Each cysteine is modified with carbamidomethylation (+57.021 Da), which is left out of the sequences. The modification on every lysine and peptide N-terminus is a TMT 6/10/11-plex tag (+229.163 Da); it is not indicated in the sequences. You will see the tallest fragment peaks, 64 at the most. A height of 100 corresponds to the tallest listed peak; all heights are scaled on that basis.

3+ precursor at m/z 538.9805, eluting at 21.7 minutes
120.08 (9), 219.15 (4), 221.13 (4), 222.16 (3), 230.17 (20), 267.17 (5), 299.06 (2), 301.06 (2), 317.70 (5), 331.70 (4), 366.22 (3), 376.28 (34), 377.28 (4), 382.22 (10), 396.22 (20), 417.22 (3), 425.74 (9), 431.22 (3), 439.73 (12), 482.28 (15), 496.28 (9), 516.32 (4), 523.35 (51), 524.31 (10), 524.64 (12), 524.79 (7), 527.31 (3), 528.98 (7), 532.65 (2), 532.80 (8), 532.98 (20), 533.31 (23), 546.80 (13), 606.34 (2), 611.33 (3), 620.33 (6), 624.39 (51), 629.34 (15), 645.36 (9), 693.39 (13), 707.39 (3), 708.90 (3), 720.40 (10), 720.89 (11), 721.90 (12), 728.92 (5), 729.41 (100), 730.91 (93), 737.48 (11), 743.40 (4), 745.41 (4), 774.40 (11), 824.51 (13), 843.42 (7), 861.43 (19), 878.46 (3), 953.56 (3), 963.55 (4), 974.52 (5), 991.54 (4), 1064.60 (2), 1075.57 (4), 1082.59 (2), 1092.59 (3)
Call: FREESLTFK (99%)
Elemental formula: C69[13C]8H121N15[15N]2O20
Mass error: +0.9 ppm
Backbone bonds with an ion: 7 of 8
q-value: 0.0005
Taxon: Chlamydomonas reinhardtii
Measured neutral mass: 1613.920 Da
Fragment matches:
mz,ion
120.08,F immonium
230.17,cleaved tag
267.17,b2++
331.70,b3++
376.28,y1+
396.22,b4++
431.22,b5-NH3++
439.73,b5++
496.28,b6++
516.32,b2-NH3+
523.35,y2+
532.98,p-H2O+++
533.31,p-H2O+++ isotope
546.80,b7++
611.33,b8-H2O++
620.33,b8++
624.39,y3+
645.36,b3-NH3+
737.48,y4+
774.40,b4-NH3+
824.51,y5+
861.43,b5-NH3+
878.46,b5+
953.56,y6+
963.55,a6+
974.52,b6-NH3+
991.54,b6+
1064.60,a7+
1075.57,b7-NH3+
1082.59,y7+
1092.59,b7+

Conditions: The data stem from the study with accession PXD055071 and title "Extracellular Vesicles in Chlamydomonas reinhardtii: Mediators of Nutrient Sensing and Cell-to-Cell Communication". Biological source: Chlamydomonas reinhardtii. Cells grown in TAP or nitrogen-free TAP under continuous light at 25 °C; extracellular vesicles isolated from culture medium and proteins analysed by LC-MS/MS on an Orbitrap Fusion. Conditions of this sample: material: extracellular vesicles from culture medium. Proteolysis was carried out with trypsin. Run on Orbitrap Fusion, fragmented with HCD.